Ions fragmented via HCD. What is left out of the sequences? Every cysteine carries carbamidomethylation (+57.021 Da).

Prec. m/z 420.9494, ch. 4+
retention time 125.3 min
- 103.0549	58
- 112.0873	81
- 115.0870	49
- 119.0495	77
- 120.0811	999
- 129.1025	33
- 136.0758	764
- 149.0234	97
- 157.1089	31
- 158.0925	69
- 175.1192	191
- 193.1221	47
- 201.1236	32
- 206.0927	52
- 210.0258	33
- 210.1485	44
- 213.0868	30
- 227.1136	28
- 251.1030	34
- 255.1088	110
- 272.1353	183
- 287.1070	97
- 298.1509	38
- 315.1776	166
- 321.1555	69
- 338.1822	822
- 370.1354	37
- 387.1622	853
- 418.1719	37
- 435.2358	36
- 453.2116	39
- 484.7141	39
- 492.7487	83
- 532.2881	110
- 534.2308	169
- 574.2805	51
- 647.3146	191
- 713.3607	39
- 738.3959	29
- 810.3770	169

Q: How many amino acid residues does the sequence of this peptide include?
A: Residue count: 12.

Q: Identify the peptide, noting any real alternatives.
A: {"RDDFYDRLFDYR": "near certain, 99%"}

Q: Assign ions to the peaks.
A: 175.1192 = y1, 338.1822 = y2, 453.2116 = y3, 713.3607 = y5, 435.2358 = y6²⁺, 492.7487 = y7²⁺, 574.2805 = y8²⁺, 272.1353 = b2, 387.1622 = b3, 534.2308 = b4, 484.7141 = b7²⁺, 157.1089 = y1-H2O, 158.0925 = y1-NH3, 321.1555 = y2-NH3, 255.1088 = b2-NH3, 370.1354 = b3-NH3, 532.2881 = DRLF internal, 112.0873 = imm R-NH3, 120.0811 = imm F, 136.0758 = imm Y

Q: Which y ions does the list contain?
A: y1, y2, y3, y5, y6, y7 and y8.